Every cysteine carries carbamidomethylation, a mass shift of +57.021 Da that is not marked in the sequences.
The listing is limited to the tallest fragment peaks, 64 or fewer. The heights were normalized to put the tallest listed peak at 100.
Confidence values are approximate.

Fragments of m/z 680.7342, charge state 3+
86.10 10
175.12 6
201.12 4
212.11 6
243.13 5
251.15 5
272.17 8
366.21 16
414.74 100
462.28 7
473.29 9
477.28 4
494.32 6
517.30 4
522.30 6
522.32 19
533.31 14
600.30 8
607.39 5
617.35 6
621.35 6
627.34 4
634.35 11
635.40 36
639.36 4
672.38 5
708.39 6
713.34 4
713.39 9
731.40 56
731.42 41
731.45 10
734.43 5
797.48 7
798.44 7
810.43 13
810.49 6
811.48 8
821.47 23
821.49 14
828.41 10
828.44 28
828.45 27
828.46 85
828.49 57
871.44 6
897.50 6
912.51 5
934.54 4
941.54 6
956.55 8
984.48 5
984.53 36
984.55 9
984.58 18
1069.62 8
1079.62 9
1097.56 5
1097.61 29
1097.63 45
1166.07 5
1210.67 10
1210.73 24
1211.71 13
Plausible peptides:
1) VAELYLPLLSIARDTLPR	0.45
Precursor neutral mass: 2039.181 Da
Annotated peaks:
ion	m/z
L/I immonium	86.10
y1	175.12
y2	272.17
y7++	414.74
y8-H2O++	462.28
y7	828.46
y8	941.54

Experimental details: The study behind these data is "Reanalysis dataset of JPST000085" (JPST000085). This sample is of Homo sapiens origin. The protein sample was treated with trypsin for digestion. What were the spectra measured on? TripleTOF 5600.